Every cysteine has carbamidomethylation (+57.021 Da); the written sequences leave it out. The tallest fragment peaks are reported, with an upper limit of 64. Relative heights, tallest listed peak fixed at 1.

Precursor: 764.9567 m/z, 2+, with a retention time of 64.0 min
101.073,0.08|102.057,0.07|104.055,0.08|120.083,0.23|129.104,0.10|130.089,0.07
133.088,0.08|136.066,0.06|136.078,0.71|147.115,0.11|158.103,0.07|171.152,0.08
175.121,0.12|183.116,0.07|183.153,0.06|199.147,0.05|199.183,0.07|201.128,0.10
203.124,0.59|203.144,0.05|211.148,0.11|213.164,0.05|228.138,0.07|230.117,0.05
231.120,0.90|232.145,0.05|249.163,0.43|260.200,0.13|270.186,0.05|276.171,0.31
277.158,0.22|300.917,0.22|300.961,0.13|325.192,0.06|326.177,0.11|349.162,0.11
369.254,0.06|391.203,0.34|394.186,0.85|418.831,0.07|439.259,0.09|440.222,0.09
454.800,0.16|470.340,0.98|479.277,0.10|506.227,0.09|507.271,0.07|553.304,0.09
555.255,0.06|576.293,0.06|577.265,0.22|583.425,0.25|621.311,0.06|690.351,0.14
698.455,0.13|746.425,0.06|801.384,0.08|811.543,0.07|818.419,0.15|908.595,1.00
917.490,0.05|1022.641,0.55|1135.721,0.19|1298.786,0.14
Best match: MVYINPIDIPILK
How sure: confident
PTMs: none; Calculated mass: 1527.8735 Da; Precursor mass error: +16.6 ppm; Cleavages seen: 10 of 12; Protein: MepB protein (BTBSAS_60089, A0A1D2LGJ7); Protein positions: 1-13; Taxon: Brochothrix thermosphacta; Order not shown by the fragments: M1-V2, P10-I11
Assignments:
908.595	y8
470.340	y4
231.120	b2
394.186	b3
136.078	immonium Y
203.124	a2
1022.641	y9
249.163	YI-CO internal
391.203	YIN internal
583.425	y5
277.158	YI internal
1135.721	y10
454.800	y8^2
1298.786	y11
260.200	y2
698.455	y6
147.115	y1
326.177	PID internal
211.148	PI internal
479.277	a4
129.104	y1-H2O
440.222	NPID internal
439.259	PIDI internal
104.055	immonium M
228.138	IN internal
507.271	b4
811.543	y7
130.089	y1-NH3
621.311	b5
325.192	INP internal
183.153	PI-CO internal

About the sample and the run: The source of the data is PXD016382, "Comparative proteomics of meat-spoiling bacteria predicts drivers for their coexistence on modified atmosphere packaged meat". Sample conditions: material: bacterial cells; medium: meat simulation medium; time: exponential growth phase. Protein cleavage by trypsin. The instrument in this experiment was Q Exactive HF-X; ions were fragmented by HCD.